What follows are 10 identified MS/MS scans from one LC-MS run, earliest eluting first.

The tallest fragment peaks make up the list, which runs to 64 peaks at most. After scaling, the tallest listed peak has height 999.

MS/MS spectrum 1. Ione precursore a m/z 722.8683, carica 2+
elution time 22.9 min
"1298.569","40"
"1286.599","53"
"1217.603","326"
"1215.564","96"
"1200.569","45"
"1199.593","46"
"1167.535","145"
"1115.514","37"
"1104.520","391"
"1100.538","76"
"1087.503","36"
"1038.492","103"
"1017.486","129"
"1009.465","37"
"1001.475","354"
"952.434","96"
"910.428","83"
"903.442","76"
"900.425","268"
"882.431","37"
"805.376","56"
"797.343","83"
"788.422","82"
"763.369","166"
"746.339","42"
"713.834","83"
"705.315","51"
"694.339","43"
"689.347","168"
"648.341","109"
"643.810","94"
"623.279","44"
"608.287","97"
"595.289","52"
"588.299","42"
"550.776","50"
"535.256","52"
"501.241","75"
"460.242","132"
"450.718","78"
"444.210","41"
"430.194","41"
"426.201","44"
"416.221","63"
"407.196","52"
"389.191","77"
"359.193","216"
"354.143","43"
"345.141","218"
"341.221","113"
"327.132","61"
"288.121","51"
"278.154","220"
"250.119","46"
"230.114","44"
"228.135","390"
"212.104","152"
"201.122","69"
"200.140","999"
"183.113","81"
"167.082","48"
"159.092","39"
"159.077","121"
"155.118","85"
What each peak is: 359.193 y3; 460.242 y4; 588.299 y5; 689.347 y6; 788.422 y7; 903.442 y8; 1017.486 y9; 1104.520 y10; 1217.603 y11; 228.135 b2; 341.221 b3; 1199.593 y11-H2O; 1200.569 y11-NH3; 200.140 a2; 183.113 internal LS-H2O; 201.122 internal LS; 430.194 internal LSND
Candidate: NILSNDVTQTPDK - high, 99%
Matched intensity: 45%
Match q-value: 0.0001
Measured neutral mass: 1443.722 Da
Order not shown by the fragments: N1-I2, P11-K13
Probably co-isolated: GTADVTHDLQEMK, 2+, precursor 722.84. Ions: 159.077 b2; 230.114 b3; 278.154 y2; 345.141 b4; 407.196 y3; 444.210 b5; 535.256 y4; 648.341 y5; 763.369 y6; 797.343 b8; 900.425 y7; 910.428 b9; 1001.475 y8; 1038.492 b10; 1100.538 y9; 1167.535 b11; 1215.564 y10; 1286.599 y11; 1298.569 b12

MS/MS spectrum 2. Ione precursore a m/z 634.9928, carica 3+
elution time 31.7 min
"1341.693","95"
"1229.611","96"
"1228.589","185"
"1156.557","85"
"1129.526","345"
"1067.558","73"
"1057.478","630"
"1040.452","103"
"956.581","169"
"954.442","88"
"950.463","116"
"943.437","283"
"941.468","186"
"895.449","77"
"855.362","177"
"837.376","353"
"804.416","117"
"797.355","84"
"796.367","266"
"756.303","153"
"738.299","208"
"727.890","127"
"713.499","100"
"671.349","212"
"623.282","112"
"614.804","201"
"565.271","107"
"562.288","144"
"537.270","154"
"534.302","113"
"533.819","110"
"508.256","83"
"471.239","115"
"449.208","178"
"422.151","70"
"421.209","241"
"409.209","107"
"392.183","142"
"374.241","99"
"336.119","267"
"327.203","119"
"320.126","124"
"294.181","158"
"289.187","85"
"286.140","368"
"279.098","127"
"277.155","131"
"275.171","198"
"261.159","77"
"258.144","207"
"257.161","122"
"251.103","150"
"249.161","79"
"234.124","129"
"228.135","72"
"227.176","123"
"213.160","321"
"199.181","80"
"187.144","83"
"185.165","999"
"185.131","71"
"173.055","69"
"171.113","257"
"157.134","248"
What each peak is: 275.171 y2; 374.241 y3; 804.416 y7; 941.468 y8; 471.239 y8++; 1129.526 y10; 565.271 y10++; 1228.589 y11; 614.804 y11++; 1341.693 y12; 671.349 y12++; 727.890 y13++; 895.449 y16++; 171.113 b2; 286.140 b3; 449.208 b4; 562.288 b5; 257.161 y2-H2O; 258.144 a3; 421.209 a4; 336.119 internal GDY; 392.183 internal DYL
Candidate: LGDYLLVGMHSDEVVQK - high, 99%
Matched intensity: 36%
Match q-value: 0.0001
Measured neutral mass: 1901.957 Da
Order not shown by the fragments: G8-M9, S11-V14, Q16-K17
Probably co-isolated: LVNFC[Carbamidomethyl]VQDFK, 2+, precursor 635.32. Ions: 213.160 b2; 294.181 y2; 327.203 b3; 409.209 y3; 537.270 y4; 796.367 y6; 943.437 y7; 1057.478 y8

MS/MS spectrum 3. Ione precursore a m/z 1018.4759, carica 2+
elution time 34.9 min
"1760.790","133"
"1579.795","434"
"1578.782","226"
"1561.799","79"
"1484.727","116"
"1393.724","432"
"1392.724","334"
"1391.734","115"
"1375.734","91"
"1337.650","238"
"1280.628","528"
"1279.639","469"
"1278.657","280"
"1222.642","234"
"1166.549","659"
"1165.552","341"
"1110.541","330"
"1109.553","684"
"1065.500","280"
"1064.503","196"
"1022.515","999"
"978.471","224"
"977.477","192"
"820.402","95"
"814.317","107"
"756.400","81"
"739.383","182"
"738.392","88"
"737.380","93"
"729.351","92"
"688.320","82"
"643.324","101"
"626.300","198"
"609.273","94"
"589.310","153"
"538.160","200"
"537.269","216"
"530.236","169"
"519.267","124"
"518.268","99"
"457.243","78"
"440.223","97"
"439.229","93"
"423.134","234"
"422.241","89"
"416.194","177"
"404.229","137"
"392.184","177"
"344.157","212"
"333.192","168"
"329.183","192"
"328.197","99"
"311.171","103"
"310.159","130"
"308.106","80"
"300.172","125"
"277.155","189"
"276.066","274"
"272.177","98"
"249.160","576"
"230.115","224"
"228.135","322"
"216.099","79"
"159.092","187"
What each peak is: 422.241 y3; 537.269 y4; 737.380 y6; 1022.515 y9; 1109.553 y10; 1222.642 y11; 1337.650 y12; 1484.727 y13; 277.155 b2; 392.184 b3; 814.317 b6; 249.160 a2; 423.134 internal DC[Carbamidomethyl]F; 538.160 internal DC[Carbamidomethyl]FD
Candidate: YIDC[Carbamidomethyl]FDLSPSTTVDQFK - high, 99%
Matched intensity: 30%
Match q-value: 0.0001
Measured neutral mass: 2034.937 Da
Order not shown by the fragments: Y1-I2, P9-T11, T12-V13, Q15-K17
Probably co-isolated: INTQWLLTSGTTEANAWK, 2+, precursor 1017.52. Ions: 228.135 b2; 329.183 b3; 333.192 y2; 404.229 y3; 457.243 b4; 589.310 y5; 643.324 b5; 977.477 y9; 1064.503 y10; 1165.552 y11

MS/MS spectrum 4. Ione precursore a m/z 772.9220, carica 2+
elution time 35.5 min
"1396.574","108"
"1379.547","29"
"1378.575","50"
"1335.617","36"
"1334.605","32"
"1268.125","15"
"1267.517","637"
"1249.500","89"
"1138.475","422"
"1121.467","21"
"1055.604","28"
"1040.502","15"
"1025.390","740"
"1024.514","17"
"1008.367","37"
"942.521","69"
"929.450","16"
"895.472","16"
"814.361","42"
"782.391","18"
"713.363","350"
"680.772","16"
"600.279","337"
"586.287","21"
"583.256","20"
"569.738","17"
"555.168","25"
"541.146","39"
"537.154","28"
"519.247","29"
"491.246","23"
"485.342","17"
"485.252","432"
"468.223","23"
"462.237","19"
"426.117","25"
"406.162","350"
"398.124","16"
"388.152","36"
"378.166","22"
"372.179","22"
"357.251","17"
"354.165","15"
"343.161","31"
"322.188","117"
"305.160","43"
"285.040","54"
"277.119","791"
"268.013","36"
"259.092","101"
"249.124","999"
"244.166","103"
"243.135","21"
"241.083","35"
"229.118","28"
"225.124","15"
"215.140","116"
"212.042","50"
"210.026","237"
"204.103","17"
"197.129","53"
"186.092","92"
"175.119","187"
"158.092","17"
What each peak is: 244.166 y2; 357.251 y3; 942.521 y8; 1055.604 y9; 229.118 b2; 343.161 b3; 586.287 b5-NH3; 929.450 b8-NH3
Candidate: LDNFLTQNIEIPK - fairly high, 90%
Matched intensity: 4%
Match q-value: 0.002
Measured neutral mass: 1543.829 Da
Order not shown by the fragments: L1-D2, T6-E10, P12-K13

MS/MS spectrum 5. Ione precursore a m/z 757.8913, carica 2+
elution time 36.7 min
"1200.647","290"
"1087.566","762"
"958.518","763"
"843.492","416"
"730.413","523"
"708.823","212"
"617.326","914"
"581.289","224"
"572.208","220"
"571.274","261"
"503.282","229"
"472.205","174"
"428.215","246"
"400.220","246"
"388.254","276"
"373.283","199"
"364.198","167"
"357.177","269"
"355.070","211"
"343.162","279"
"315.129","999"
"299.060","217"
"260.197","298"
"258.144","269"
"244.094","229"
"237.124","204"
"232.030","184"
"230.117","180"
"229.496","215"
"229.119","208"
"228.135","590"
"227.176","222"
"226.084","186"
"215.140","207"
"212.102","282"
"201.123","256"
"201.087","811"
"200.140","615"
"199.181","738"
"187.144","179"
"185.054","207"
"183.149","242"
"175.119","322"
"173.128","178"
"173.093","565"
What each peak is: 388.254 y3; 503.282 y4; 617.326 y5; 730.413 y6; 843.492 y7; 958.518 y8; 1087.566 y9; 1200.647 y10; 201.087 b2; 315.129 b3; 428.215 b4; 258.144 y2-NH3; 173.093 a2; 400.220 a4; 199.181 internal LI-CO; 200.140 internal NL-CO; 201.123 internal DL-CO; 226.084 internal EN-H2O; 227.176 internal LI; 228.135 internal NL; 229.119 internal DL; 244.094 internal EN; 343.162 internal IND; 357.177 internal ENL; 472.205 internal NLED
Candidate: AENLEDLINDIQK - high, 99%
Matched intensity: 72%
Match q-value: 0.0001
Measured neutral mass: 1513.768 Da
Order not shown by the fragments: A1-E2, I11-K13

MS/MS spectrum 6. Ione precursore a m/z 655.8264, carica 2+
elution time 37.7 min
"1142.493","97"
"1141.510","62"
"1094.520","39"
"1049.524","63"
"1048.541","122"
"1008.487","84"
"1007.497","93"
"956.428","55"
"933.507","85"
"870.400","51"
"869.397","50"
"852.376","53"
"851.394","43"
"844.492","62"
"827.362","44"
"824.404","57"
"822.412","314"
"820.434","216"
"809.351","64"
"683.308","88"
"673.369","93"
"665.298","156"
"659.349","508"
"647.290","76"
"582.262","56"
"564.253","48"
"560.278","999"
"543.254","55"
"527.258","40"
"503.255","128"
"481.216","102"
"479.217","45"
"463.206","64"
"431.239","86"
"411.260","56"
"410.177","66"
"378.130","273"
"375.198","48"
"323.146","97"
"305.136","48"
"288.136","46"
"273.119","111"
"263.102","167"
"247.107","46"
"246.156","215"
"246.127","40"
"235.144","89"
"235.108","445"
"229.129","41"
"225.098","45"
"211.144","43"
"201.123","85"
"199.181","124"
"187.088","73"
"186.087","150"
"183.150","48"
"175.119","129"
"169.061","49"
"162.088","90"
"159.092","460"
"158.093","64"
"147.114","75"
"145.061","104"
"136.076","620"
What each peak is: 147.114 y1; 431.239 y3; 560.278 y4; 673.369 y5; 820.434 y6; 933.507 y7; 1048.541 y8; 263.102 b2; 378.130 b3; 543.254 y4-NH3; 235.108 a2; 527.258 internal FIEH
Candidate: DFDIFIEHFK - high, 99%
Matched intensity: 33%
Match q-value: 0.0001
Measured neutral mass: 1309.638 Da
Order not shown by the fragments: D1-F2, H8-F9
Probably co-isolated: NAHSATTWSGQYVGGAEAR, 3+, precursor 654.97. Ions: 175.119 y1; 186.087 b2; 246.156 y2; 323.146 b3; 375.198 y3; 410.177 b4; 481.216 b5; 503.255 y5; 582.262 b6; 659.349 y7; 683.308 b7; 822.412 y8; 1094.520 y11

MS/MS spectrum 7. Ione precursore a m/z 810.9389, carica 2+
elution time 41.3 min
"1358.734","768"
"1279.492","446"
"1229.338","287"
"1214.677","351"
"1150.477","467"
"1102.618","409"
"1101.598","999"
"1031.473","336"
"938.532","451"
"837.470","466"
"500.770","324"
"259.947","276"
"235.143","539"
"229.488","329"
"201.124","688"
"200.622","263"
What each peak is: 938.532 y8; 1101.598 y9; 1214.677 y10; 1358.734 y12; 235.143 a2; 201.124 internal SL
Candidate: VYGSLYTSLFTTLR - fairly high, 90%
Matched intensity: 51%
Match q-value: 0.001
Measured neutral mass: 1619.863 Da
Order not shown by the fragments: V1-Y2, G3-S4, T7-R14

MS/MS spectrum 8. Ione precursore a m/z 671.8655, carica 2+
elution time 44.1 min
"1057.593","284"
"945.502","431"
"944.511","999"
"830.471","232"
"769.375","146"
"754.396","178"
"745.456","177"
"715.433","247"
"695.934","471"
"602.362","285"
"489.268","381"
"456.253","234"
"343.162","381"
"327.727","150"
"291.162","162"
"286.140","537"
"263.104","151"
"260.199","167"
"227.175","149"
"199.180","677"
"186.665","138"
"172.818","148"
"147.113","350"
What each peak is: 147.113 y1; 260.199 y2; 489.268 y4; 602.362 y5; 715.433 y6; 830.471 y7; 944.511 y8; 1057.593 y9; 286.140 b3; 199.180 internal II-CO; 227.175 internal II; 343.162 internal IND
Candidate: GDIINDLINDLK - high, 99%
Matched intensity: 66%
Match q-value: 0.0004
Measured neutral mass: 1341.716 Da
Order not shown by the fragments: G1-I3, N9-D10

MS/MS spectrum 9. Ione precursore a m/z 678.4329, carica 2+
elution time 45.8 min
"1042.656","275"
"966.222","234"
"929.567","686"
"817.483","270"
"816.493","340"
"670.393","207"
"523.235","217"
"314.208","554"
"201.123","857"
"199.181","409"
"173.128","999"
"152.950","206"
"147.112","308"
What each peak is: 147.112 y1; 816.493 y7; 929.567 y8; 1042.656 y9; 201.123 b2; 314.208 b3; 173.128 a2
Candidate: SILILDLNTLIK - fairly high, 90%
Matched intensity: 72%
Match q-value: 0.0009
Measured neutral mass: 1354.851 Da
Order not shown by the fragments: S1-I2, D6-I11

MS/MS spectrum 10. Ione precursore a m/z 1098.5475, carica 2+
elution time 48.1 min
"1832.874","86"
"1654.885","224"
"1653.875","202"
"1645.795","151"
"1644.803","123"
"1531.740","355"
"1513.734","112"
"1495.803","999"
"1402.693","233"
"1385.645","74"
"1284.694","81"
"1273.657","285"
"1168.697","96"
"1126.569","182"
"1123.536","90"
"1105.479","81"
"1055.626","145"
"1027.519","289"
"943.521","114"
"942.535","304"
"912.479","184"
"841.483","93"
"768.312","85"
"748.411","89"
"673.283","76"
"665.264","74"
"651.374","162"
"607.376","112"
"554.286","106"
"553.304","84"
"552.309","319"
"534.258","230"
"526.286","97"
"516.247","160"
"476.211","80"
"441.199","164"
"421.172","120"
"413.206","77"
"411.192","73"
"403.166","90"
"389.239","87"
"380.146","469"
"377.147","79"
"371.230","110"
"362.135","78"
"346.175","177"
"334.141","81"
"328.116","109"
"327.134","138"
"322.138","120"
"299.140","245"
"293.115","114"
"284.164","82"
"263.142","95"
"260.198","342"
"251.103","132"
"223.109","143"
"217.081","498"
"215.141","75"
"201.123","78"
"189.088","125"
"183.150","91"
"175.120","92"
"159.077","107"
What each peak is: 260.198 y2; 389.239 y3; 552.309 y4; 651.374 y5; 912.479 y7; 1027.519 y8; 1126.569 y9; 1273.657 y10; 1402.693 y11; 1531.740 y12; 1832.874 y15; 201.123 b2; 1644.803 b14; 371.230 y3-H2O; 1385.645 y11-NH3; 1513.734 y12-H2O; 346.175 b3-H2O; 534.258 b5-H2O; 377.147 internal DNF; 1645.795 b14 isotope
Candidate: ISYSTLEEFVDNFVYELK - high, 99%
Matched intensity: 35%
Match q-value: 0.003
Measured neutral mass: 2195.080 Da
Order not shown by the fragments: I1-S2, S4-L6, N12-F13, L17-K18

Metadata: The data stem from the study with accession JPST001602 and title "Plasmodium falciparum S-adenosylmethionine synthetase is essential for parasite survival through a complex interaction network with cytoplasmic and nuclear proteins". Recorded for this sample: organism: Plasmodium falciparum; strain: NF54; extract: streptavidin pull-down of biotinylated proteins; method: nanoLC-MS/MS Orbitrap Exploris 480 DDA positive mode. enzyme=trypsin. Fragmentation used: HCD.